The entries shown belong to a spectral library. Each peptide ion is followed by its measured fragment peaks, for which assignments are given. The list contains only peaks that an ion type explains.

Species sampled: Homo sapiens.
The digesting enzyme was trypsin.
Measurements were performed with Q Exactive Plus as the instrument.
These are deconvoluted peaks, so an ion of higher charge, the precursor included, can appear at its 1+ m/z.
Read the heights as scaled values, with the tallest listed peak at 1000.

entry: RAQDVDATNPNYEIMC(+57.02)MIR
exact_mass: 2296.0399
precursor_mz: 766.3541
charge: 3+
'136.076' '110' "immonium Y"
'175.119' '181' "y(1)"
'212.103' '233' "int(NP)"
'375.166' '59' "int(PNY)"
'420.203' '70' "b(8)-H2O(2+)"
'471.231' '63' "b(4)"
'570.295' '49' "b(5)"
'579.274' '186' "y(4)"
'673.314' '140' "b(12)(2+)"
'685.325' '260' "b(6)"
'710.315' '436' "y(5)"
'756.360' '197' "b(7)"
'823.396' '439' "y(6)"
'839.394' '117' "b(8)-H2O"
'857.412' '173' "b(8)"
'952.435' '438' "y(7)"
'971.453' '1000' "b(9)"
'1115.500' '351' "y(8)"
'1165.517' '85' "b(11)-NH3"
'1229.542' '126' "y(9)"
'1309.578' '103' "y(10)-NH3"
'1326.597' '830' "y(10)"
'1328.582' '62' "b(12)-NH3"
//
Confidence in the match: near certain, 99%

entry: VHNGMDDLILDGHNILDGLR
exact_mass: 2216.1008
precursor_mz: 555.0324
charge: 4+
'110.072' '15' "immonium H"
'175.119' '36' "y(1)"
'237.135' '71' "b(2)"
'345.224' '136' "y(3)"
'441.692' '21' "b(8)(2+)"
'460.252' '79' "y(4)"
'469.266' '74' "y(8)(2+)"
'497.775' '156' "y(9)(2+)"
'573.335' '114' "y(5)"
'602.825' '56' "y(11)-H2O(2+)"
'603.319' '44' "y(11)-NH3(2+)"
'654.261' '25' "b(6)"
'686.421' '24' "y(6)"
'769.292' '391' "b(7)"
'800.466' '168' "y(7)"
'882.377' '388' "b(8)"
'995.466' '29' "b(9)"
'1109.569' '519' "y(10)"
'1222.654' '1000' "y(11)"
'1335.739' '374' "y(12)"
//
Confidence in the match: near certain, 99%

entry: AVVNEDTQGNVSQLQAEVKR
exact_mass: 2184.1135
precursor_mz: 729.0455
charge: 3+
'143.118' '537' "a(2)"
'171.113' '408' "b(2)"
'175.119' '194' "y(1)"
'214.118' '98' "int(VN)"
'216.099' '37' "int(SQ)"
'270.181' '48' "b(3)"
'602.362' '66' "y(5)"
'705.369' '35' "y(19)(3+)"
'892.445' '35' "y(16)-H2O(2+)"
'949.972' '159' "y(17)-NH3(2+)"
'1008.016' '332' "y(18)(2+)"
'1058.589' '139' "y(9)"
'1328.720' '280' "y(12)"
'1557.830' '308' "y(14)"
'1672.862' '770' "y(15)"
'1801.896' '491' "y(16)"
'1915.945' '1000' "y(17)"
//
Confidence in the match: near certain, 99%

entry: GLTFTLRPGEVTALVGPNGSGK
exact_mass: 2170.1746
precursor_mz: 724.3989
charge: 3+
'120.081' '92' "immonium F"
'129.102' '93' "y(1)-H2O"
'143.118' '196' "a(2)"
'171.113' '135' "b(2)"
'254.150' '66' "b(3)-H2O"
'272.160' '129' "b(3)"
'348.188' '54' "y(4)"
'383.193' '57' "int(PGEV)"
'559.284' '308' "y(6)"
'616.305' '1000' "y(7)"
'715.373' '627' "y(8)"
'789.464' '188' "b(7)"
'899.496' '144' "y(10)"
'1072.576' '95' "b(10)"
'1171.652' '123' "b(11)"
'1254.686' '162' "b(12)-H2O"
'1272.698' '111' "b(12)"
'1325.725' '307' "b(13)-H2O"
'1343.733' '363' "b(13)"
'1538.835' '90' "y(16)"
'1651.916' '164' "y(17)"
'1752.959' '327' "y(18)"
'1900.031' '326' "y(19)"
'2001.073' '480' "y(20)"
//
Confidence in the match: near certain, 99%